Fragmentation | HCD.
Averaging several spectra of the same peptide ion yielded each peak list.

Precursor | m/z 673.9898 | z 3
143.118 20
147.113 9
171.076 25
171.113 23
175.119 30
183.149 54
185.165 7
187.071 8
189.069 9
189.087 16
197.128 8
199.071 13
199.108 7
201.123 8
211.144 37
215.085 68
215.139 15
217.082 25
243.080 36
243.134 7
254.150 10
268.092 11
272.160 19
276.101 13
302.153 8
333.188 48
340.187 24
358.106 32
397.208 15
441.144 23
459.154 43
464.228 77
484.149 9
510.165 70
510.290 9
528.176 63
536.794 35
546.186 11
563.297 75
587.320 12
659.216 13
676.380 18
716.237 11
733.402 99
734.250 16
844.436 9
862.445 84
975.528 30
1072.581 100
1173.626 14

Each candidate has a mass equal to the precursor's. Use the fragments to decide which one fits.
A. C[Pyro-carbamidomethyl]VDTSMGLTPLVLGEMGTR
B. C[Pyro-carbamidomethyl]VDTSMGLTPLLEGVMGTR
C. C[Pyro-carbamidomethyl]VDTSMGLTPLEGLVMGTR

Option C, C[Pyro-carbamidomethyl]VDTSMGLTPLEGLVMGTR.

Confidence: secure
Labelled peaks: y10 at 1072.581, y7 at 733.402, y8 at 862.445, y4 at 464.228, y5 at 563.297, a2 at 215.085, b5-H2O at 528.176, PL-CO internal at 183.149, y3 at 333.188, b4 at 459.154, PL internal at 211.144, b2 at 243.080, y10++ at 536.794, b3 at 358.106, y1 at 175.119, y9 at 975.528, DT internal at 217.082, TS-H2O internal at 171.076, PLE internal at 340.187, GL internal at 171.113, b4-H2O at 441.144, GL-CO internal at 143.118, GLT internal at 272.160, y6 at 676.380, b7 at 734.250, TS internal at 189.087, LT internal at 215.139, PLEG internal at 397.208, y11 at 1173.626, DT-H2O internal at 199.071, SMG internal at 276.101, b6-H2O at 659.216, y11++ at 587.320, b5 at 546.186, b7-H2O at 716.237, GLT-H2O internal at 254.150, MG internal at 189.069, y8-H2O at 844.436, PLEGL internal at 510.290, EG internal at 187.071, MGL internal at 302.153, LT-H2O internal at 197.128, TP internal at 199.108, LE internal at 243.134